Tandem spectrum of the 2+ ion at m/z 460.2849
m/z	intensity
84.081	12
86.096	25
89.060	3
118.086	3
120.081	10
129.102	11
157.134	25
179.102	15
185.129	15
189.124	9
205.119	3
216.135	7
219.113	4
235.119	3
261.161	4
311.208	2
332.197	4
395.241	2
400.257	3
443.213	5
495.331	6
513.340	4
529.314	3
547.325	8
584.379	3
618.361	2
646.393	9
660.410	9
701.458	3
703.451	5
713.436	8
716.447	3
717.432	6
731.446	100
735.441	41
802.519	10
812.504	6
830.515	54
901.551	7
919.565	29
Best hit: ALSKIFAVA
Estimated confidence: confident, 99%
Mods: none
Matched intensity: 83%
Backbone bonds with an ion: 6 of 8
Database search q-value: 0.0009
Protein match: Solute carrier family 25 member 32 (SLC25A32, Q9H2D1)
Taxon: Homo sapiens
Fragment ions:
mz,ion
84.081,immonium K-NH3
86.096,immonium L/I
120.081,immonium F
157.134,a(2)
185.129,b(2)
189.124,y(2)
216.135,SK internal
219.113,FA internal
261.161,IF internal
332.197,IFA internal
400.257,b(4)
495.331,b(5)-H2O
513.340,b(5)
660.410,b(6)
703.451,a(7)
713.436,b(7)-H2O
717.432,y(7)-H2O
731.446,b(7)
735.441,y(7)
802.519,a(8)
812.504,b(8)-H2O
830.515,b(8)
919.565,p

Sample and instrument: Origin (species): Homo sapiens. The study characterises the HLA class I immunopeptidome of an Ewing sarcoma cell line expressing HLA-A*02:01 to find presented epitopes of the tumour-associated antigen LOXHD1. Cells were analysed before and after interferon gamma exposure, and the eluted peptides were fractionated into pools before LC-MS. Sample details: run type: fraction series; strain: SK-N-MC expressing HLA-A*02:01; material: cells; health: Ewing sarcoma; treatment: untreated; extract: HLA class I peptides (bb7.2 immunoprecipitation); fraction: 4. Which protease was used? None; the peptides were measured undigested. The data come from Orbitrap Fusion.